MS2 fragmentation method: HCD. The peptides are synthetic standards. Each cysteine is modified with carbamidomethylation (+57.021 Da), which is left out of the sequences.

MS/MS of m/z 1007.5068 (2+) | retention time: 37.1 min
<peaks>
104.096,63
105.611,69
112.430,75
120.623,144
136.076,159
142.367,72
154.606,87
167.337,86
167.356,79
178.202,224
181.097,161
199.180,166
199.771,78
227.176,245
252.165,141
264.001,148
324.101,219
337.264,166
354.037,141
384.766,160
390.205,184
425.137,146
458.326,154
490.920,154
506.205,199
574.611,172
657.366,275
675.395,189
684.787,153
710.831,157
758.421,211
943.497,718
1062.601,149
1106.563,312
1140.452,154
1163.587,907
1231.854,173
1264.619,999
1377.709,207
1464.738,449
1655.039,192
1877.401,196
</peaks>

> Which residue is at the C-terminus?
R (arginine).

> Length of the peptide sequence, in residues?
Residues: 18.

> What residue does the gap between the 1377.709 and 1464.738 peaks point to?
The residue mass of serine (S) is 87.032, which matches the gap of 87.029.

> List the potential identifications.
IIYCSITGYGQTGPISQR
Confidence: 99%

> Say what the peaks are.
* 1264.619 = y12
* 1163.587 = y11
* 943.497 = y9
* 1464.738 = y14
* 1106.563 = y10
* 657.366 = y6
* 227.176 = b2
* 324.101 = internal YC
* 758.421 = y7
* 1377.709 = y13
* 390.205 = y3
* 199.180 = a2
* 136.076 = Imm-Y